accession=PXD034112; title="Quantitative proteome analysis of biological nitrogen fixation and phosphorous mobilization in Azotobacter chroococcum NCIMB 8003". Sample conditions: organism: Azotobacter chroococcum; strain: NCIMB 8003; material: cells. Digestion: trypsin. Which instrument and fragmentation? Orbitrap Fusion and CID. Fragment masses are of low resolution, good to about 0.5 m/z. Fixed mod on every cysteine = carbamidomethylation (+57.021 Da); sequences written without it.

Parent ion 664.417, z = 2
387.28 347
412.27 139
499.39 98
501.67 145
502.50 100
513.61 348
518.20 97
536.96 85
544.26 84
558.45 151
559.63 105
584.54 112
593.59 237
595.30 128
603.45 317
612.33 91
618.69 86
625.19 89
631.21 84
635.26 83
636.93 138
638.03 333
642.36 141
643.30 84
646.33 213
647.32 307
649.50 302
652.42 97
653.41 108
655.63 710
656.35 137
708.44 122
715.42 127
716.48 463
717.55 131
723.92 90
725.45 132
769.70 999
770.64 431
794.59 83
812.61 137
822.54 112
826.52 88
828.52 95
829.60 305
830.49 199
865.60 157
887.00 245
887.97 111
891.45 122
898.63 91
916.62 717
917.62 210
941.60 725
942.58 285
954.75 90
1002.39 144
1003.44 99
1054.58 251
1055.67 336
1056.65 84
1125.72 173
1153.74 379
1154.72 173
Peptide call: AALRSILSELVR (99%)
Monoisotopic mass: 1326.7983 Da; Neutral mass: 1326.819 Da
Marked peaks: 941.60 b_9, 916.62 y_8, 655.63 parent-H2O^2+, 716.48 y_6, 1153.74 b_11, 387.28 y_3, 603.45 y_5, 829.60 y_7, 942.58 b_9 isotope, 593.59 y_10^2+, 917.62 y_8 isotope, 830.49 y_7 isotope, 1154.72 b_11 isotope, 412.27 b_4, 812.61 b_8, 725.45 b_7, 717.55 y_6 isotope, 499.39 b_5, 898.63 y_8-H2O, 536.96 y_9^2+, 794.59 b_8-H2O